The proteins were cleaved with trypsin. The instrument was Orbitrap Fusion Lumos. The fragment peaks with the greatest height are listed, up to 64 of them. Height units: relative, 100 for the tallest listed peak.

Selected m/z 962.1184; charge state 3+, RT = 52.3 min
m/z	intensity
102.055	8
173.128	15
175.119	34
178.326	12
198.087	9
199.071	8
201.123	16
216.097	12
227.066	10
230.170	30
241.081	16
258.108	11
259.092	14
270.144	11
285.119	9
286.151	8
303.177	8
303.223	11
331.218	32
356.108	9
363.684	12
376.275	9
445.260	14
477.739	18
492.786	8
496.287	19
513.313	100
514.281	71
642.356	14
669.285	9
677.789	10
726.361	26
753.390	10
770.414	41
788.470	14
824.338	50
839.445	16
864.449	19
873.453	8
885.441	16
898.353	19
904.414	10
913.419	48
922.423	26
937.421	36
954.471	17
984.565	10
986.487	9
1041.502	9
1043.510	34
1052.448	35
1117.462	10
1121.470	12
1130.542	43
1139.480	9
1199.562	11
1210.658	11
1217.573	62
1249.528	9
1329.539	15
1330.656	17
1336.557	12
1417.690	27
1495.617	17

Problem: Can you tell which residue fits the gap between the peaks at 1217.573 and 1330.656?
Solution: The two peaks differ by 113.083; this matches leucine or isoleucine (L/I), residue mass 113.084.

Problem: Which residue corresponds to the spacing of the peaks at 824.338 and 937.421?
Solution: That is a gap of 113.083, so it matches leucine or isoleucine (L/I) (residue mass 113.084).

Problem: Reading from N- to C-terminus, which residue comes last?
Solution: The residue is arginine (R).

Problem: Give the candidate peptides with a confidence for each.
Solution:
1) (tmt)-TNS(ph)PDLDSQSLSLSSGTDQEPLQR (confidence 99%)

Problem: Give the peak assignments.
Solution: immonium E 102.055, int SL-CO 173.128, y1 175.119, int SQ-H2O 198.087, int SL 201.123, int SQ 216.097, cleaved tag 230.170, int QE 258.108, y2-NH3 286.151, y2 303.177, a1 303.223, b1 331.218, b2 445.260, y4-NH3 496.287, y4 513.313, b3-H3PO4 514.281, y5 642.356, b5-H3PO4 726.361, y6-NH3 753.390, y6 770.414, b5 824.338, b6-H3PO4 839.445, y7 885.441, b6 937.421, b7-H3PO4 954.471, y8 986.487, b8-H3PO4 1041.502, y9 1043.510, b7 1052.448, b8-H2O 1121.470, y10 1130.542, b8 1139.480, y11-H2O 1199.562, y11 1217.573, b9-H2O 1249.528, y12 1330.656, b10-H2O 1336.557, y13 1417.690

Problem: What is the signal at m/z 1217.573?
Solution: m/z 1217.573 is due to y11, that is, the last 11 residues (SSGTDQEPLQR), charge 1+.

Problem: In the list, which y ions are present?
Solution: y1, y2, y4, y5, y6, y7, y8, y9, y10, y11, y12 and y13.

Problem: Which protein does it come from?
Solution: Actin-binding LIM protein 2 (Ablim2, Q8BL65), residues 475 to 498.

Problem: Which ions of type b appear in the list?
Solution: b1, b2, b5, b6, b7 and b8.